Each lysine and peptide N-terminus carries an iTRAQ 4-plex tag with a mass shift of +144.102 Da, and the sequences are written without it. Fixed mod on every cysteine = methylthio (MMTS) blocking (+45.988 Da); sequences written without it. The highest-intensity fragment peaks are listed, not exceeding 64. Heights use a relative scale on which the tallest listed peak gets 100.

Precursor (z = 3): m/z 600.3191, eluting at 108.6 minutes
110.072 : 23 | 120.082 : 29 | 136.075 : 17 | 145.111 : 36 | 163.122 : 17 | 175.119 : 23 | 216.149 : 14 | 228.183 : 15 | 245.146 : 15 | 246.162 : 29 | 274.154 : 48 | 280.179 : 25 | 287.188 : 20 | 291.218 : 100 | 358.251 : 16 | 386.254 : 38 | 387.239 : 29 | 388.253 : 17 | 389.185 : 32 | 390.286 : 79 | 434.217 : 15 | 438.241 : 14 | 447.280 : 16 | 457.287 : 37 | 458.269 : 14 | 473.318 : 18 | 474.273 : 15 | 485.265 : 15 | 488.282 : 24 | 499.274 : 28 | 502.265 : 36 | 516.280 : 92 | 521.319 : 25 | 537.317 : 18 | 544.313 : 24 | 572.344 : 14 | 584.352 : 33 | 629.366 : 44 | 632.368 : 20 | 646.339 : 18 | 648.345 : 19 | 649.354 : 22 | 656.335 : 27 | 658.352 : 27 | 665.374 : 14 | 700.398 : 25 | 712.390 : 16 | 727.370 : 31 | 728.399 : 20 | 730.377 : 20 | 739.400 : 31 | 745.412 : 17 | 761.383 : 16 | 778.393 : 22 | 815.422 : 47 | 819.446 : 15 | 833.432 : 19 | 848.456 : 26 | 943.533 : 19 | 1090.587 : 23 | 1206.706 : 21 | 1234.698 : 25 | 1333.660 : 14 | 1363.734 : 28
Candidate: EDLPGAPFVAPDGTLR (very likely, 90%)
Chemical formula: C78[13C]3H127N20[15N]O25
Explained intensity: 19%
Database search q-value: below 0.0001
Protein: Pyridine nucleotide-disulfide oxidoreductase (DN052_12750, A0A2W1KCZ1)
Protein positions: 209-224
Organism: Acidithiobacillus ferrooxidans
Annotated peaks:
120.082: immonium F
145.111: intact tag
175.119: y1
274.154: b1
389.185: b2
474.273: a3
502.265: b3
649.354: y13^2
656.335: b5
658.352: y6
727.370: b6

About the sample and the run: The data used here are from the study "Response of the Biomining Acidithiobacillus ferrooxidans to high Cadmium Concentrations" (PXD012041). This sample is of Acidithiobacillus ferrooxidans ATCC 53993 origin. Conditions of this sample: strain: ATCC 53993; material: cells; itraq mix: control (114), adapted to 100 mM CdSO4 (115), 60 min shock in 75 mM CdSO4 (116). The proteins underwent trypsin digestion. The mass spectrometer used for acquisition was TripleTOF 5600.